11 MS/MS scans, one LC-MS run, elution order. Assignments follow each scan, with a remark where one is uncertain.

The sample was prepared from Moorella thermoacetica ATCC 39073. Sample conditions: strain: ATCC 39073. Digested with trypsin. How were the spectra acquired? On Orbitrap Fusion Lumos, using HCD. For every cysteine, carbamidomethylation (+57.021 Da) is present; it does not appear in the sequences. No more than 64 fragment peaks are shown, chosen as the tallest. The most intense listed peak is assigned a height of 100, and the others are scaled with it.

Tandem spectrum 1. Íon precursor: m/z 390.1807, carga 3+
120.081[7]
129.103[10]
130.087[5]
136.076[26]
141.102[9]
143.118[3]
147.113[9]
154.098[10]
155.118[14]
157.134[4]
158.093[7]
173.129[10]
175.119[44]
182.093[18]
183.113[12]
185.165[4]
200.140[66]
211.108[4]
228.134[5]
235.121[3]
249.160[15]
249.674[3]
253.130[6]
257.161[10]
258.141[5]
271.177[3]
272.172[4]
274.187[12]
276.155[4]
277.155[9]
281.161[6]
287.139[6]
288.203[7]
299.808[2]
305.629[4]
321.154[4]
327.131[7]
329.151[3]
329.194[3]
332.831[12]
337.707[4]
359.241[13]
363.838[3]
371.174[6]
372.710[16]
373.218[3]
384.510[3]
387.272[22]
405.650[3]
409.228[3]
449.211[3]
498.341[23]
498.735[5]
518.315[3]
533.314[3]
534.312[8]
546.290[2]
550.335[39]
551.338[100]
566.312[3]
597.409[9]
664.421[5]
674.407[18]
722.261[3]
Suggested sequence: GDVQGSVEALR with a calcium ion in place of two protons (+37.947 Da) (unlocalised) (prob. 0.40)
Identified fragments: 175.119 (y1) | 288.203 (y2) | 359.241 (y3) | 449.211 (y8++) | 299.808 (y8+++) | 498.735 (y9++) | 332.831 (y9+++) | 371.174 (y10+++) | 158.093 (y1-NH3) | 271.177 (y2-NH3) | 384.510 (prec-NH3+++)

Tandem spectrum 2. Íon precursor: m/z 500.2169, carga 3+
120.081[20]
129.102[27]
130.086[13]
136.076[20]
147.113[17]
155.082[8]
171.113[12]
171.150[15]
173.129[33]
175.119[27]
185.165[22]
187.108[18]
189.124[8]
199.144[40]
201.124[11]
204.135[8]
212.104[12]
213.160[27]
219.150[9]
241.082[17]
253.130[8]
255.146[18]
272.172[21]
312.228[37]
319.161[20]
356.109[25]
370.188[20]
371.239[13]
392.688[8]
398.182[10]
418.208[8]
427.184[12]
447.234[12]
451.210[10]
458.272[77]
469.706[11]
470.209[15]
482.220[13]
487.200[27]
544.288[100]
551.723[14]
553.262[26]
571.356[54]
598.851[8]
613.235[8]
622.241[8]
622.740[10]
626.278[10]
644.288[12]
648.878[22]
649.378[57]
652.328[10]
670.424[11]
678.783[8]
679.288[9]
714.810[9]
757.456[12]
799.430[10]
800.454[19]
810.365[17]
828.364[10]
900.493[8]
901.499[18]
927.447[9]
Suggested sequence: AAIIYSNSDEYSK with a calcium ion in place of two protons (+37.947 Da); the site is not settled (prob. 0.40)
Identified fragments: 147.113 (y1) | 622.241 (y10++) | 678.783 (y11++) | 129.102 (y1-H2O) | 130.086 (y1-NH3) | 613.235 (y10-H2O++) | 136.076 (Imm-Y) | 622.740 (y10++ isotope) | 679.288 (y11++ isotope)

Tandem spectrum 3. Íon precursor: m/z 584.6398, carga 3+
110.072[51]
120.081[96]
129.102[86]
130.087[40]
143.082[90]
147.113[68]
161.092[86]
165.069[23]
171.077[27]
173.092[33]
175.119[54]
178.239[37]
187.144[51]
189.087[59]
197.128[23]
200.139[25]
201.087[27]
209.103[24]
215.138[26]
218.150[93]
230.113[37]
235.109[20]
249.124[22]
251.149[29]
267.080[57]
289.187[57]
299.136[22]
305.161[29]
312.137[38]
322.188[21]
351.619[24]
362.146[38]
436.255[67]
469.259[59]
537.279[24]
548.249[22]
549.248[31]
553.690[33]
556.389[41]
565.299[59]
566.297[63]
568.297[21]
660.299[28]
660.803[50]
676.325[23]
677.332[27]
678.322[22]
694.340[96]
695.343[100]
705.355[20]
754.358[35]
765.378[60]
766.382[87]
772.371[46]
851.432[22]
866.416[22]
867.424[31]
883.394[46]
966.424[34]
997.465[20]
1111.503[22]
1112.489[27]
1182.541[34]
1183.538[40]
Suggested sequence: LAASLLEKGADM[Oxidation]PLIR with a calcium ion in place of two protons (+37.947 Da); the site is not settled (prob. 0.20) / GLGLSSQELEAFLMEK (prob. 0.10)
The evidence is split between these peptides.
Identified fragments (best match): 175.119 (y1) | 1183.538 (y10) | 705.355 (y12++) | 676.325 (b13++)

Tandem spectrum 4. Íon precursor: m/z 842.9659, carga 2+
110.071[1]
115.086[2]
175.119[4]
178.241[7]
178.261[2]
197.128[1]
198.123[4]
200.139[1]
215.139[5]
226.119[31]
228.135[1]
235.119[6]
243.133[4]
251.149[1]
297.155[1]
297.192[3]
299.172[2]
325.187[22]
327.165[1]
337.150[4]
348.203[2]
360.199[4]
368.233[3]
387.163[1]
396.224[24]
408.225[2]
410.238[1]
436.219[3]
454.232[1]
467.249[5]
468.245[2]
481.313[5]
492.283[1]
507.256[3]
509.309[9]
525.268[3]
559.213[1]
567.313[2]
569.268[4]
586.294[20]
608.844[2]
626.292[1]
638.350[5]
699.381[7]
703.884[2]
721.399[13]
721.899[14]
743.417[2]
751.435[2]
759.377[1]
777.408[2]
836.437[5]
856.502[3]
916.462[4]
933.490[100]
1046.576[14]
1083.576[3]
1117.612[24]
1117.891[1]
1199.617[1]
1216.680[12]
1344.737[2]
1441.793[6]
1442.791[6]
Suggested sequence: IEPQVALPHLPENAR isolated at M+1 (prob. 0.99)
Identified fragments: 175.119 (y1) | 360.199 (y3) | 586.294 (y5) | 699.381 (y6) | 836.437 (y7) | 933.490 (y8) | 467.249 (y8++) | 1046.576 (y9) | 1117.612 (y10) | 1216.680 (y11) | 608.844 (y11++) | 1344.737 (y12) | 1441.793 (y13) | 721.399 (y13++) | 243.133 (b2) | 468.245 (b4) | 567.313 (b5) | 638.350 (b6) | 751.435 (b7) | 569.268 (y5-NH3) | 916.462 (y8-NH3) | 777.408 (y14-NH3++) | 215.139 (a2) | 198.123 (int(PQ-CO)) | 200.139 (int(QV-CO)) | 226.119 (int(PQ)) | 228.135 (int(QV)) | 235.119 (int(PH)) | 251.149 (int(HL)) | 299.172 (int(QVA)) | 325.187 (int(PQV)) | 348.203 (int(LPH)) | 396.224 (int(PQVA)) | 454.232 (int(EPQV)) | 509.309 (int(PQVAL)) | 110.071 (Imm-H) | 721.899 (y13++ isotope) | 1442.791 (y13 isotope)

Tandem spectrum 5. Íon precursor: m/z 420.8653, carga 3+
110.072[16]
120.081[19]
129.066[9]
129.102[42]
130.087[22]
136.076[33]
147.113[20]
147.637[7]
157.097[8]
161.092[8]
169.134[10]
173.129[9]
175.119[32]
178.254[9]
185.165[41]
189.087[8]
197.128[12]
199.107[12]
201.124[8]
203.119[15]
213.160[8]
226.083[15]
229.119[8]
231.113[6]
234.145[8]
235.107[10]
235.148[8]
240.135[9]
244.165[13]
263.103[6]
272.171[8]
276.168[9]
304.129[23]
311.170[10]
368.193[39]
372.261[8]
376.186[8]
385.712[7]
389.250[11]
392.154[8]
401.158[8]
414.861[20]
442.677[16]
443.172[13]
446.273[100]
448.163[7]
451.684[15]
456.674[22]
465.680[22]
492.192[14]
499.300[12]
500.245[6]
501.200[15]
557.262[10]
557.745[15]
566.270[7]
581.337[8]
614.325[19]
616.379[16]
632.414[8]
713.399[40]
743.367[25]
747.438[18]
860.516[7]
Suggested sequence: ENFSVVSEAIK plus a potassium ion in place of a proton (+37.956 Da), site not determined (prob. 0.25)
Identified fragments: 147.113 (y1) | 566.270 (y10++) | 129.102 (y1-H2O) | 130.087 (y1-NH3) | 500.245 (y9-H2O++) | 557.262 (y10-H2O++) | 226.083 (b2-H2O) | 414.861 (prec-H2O+++) | 120.081 (Imm-F)

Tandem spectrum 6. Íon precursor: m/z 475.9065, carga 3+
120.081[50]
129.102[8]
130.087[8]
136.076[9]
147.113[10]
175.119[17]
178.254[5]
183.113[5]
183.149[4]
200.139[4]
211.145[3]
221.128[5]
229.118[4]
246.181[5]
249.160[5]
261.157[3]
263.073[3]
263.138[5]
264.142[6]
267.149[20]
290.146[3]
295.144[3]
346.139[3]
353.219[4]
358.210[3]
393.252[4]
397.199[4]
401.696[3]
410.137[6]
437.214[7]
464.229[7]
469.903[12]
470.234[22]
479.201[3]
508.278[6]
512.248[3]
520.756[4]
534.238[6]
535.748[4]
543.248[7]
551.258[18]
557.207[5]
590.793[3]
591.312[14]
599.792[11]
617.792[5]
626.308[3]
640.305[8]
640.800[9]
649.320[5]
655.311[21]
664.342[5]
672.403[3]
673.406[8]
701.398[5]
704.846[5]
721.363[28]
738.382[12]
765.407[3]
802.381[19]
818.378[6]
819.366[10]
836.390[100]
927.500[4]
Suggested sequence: QVIYEIGGGIPGGK with a calcium ion in place of two protons (+37.947 Da); the site is not settled (prob. 0.35)
Identified fragments: 147.113 (y1) | 261.157 (y3) | 358.210 (y4) | 543.248 (y11++) | 599.792 (y12++) | 649.320 (y13++) | 129.102 (y1-H2O) | 130.087 (y1-NH3) | 534.238 (y11-H2O++) | 590.793 (y12-H2O++) | 200.139 (a2) | 469.903 (prec-H2O+++) | 470.234 (prec-NH3+++) | 136.076 (Imm-Y)

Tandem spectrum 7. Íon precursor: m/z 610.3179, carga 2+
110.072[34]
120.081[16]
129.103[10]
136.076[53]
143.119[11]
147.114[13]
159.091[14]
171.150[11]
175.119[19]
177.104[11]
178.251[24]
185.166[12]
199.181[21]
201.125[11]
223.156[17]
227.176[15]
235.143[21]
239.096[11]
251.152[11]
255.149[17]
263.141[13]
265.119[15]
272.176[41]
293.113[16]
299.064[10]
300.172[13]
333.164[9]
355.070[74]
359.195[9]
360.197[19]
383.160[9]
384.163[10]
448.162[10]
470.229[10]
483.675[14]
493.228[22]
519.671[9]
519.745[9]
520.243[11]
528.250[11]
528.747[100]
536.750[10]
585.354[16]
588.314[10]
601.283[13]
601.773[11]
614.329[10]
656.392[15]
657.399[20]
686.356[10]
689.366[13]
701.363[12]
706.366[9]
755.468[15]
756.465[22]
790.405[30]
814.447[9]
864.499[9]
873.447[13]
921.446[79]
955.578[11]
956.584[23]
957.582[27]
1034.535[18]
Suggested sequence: YELLSPDLNR (prob. 0.80)
Identified fragments: 175.119 (y1) | 614.329 (y5) | 701.363 (y6) | 814.447 (y7) | 293.113 (b2) | 265.119 (a2) | 136.076 (Imm-Y)

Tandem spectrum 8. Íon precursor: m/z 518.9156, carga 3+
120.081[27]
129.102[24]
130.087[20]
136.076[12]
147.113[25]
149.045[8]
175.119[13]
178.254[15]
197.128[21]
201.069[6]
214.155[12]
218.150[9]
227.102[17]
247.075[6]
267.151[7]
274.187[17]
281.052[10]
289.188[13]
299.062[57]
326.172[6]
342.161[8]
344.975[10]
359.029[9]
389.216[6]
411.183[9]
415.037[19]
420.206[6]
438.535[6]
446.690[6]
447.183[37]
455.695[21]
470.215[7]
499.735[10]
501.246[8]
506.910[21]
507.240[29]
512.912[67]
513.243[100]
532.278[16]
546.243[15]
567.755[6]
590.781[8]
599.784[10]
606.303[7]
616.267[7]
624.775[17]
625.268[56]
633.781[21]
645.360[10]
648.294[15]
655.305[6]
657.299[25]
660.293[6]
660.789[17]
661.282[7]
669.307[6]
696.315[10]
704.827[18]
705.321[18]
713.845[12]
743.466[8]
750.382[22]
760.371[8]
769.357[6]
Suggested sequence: QLDSILSDIGADAAK + a calcium ion in place of two protons (+37.947 Da) (site open) (prob. 0.90)
Identified fragments: 147.113 (y1) | 218.150 (y2) | 289.188 (y3) | 532.278 (y6) | 645.360 (y7) | 499.735 (y10++) | 599.784 (y12++) | 657.299 (y13++) | 438.535 (y13+++) | 713.845 (y14++) | 129.102 (y1-H2O) | 130.087 (y1-NH3) | 590.781 (y12-H2O++) | 648.294 (y13-H2O++) | 704.827 (y14-H2O++) | 705.321 (y14-NH3++) | 214.155 (a2) | 512.912 (prec-H2O+++) | 513.243 (prec-NH3+++)

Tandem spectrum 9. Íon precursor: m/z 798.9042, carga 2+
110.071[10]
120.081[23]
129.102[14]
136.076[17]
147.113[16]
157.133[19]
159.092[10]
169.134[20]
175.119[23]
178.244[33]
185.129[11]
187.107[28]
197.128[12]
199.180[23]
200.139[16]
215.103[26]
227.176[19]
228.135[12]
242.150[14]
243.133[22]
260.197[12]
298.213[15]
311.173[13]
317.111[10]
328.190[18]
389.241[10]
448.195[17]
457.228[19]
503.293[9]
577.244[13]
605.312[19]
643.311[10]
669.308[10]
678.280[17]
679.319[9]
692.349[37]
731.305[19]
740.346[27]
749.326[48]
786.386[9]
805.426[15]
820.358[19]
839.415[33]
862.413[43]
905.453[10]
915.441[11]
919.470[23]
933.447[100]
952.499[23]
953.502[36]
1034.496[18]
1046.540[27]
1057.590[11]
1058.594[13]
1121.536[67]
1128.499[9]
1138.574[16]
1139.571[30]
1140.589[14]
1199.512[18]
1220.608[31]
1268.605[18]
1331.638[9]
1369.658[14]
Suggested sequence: DVLEWLVANNHER isolated at M+2 (prob. 0.99)
Identified fragments: 175.119 (y1) | 669.308 (y5) | 740.346 (y6) | 839.415 (y7) | 952.499 (y8) | 1138.574 (y9) | 215.103 (b2) | 328.190 (b3) | 457.228 (b4) | 643.311 (b5) | 187.107 (a2) | 110.071 (Imm-H) | 159.092 (Imm-W) | 953.502 (y8 isotope) | 1139.571 (y9 isotope)

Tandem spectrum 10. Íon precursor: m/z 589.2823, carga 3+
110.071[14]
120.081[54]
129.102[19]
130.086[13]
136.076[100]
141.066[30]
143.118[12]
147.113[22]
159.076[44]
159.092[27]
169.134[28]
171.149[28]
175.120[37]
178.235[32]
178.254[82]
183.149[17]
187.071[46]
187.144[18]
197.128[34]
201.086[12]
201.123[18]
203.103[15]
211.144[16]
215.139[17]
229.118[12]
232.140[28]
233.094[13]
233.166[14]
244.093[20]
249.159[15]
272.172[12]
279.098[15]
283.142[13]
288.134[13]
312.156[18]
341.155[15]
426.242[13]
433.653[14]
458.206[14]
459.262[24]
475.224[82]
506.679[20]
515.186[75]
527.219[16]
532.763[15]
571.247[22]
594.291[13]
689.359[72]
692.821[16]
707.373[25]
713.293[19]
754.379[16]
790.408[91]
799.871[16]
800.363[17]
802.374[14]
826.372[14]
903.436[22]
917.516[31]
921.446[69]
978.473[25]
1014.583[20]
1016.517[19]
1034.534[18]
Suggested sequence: GEGEATWLMTTINEGR isolated at M+1 (prob. 0.99)
Identified fragments: 175.120 (y1) | 232.140 (y2) | 475.224 (y4) | 689.359 (y6) | 790.408 (y7) | 921.446 (y8) | 1034.534 (y9) | 187.071 (b2) | 244.093 (b3) | 458.206 (y4-NH3) | 903.436 (y8-H2O) | 1016.517 (y9-H2O) | 713.293 (b7-H2O) | 826.372 (b8-H2O) | 159.076 (a2) | 159.092 (Imm-W)

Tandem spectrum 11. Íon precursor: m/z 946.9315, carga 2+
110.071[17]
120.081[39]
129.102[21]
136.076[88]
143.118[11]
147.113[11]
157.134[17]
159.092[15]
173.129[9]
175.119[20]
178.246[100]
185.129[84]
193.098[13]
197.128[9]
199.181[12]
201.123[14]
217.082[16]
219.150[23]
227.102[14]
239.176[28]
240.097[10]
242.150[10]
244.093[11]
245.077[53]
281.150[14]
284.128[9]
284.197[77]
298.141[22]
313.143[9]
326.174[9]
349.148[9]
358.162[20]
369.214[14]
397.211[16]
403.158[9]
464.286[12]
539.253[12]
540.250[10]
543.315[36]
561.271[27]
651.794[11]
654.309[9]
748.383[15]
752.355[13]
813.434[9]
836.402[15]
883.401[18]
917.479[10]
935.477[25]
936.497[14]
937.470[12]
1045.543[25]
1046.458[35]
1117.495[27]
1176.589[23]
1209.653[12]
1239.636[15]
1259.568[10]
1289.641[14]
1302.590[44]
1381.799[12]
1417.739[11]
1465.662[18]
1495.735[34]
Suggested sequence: IIGDHTDMYAQGYFVY (prob. 0.99)
Identified fragments: 281.150 (y2) | 284.197 (b3) | 752.355 (b7) | 883.401 (b8) | 1046.458 (b9) | 1117.495 (b10) | 1302.590 (b12) | 651.794 (b12++) | 1465.662 (b13) | 199.181 (a2) | 110.071 (Imm-H) | 120.081 (Imm-F) | 136.076 (Imm-Y)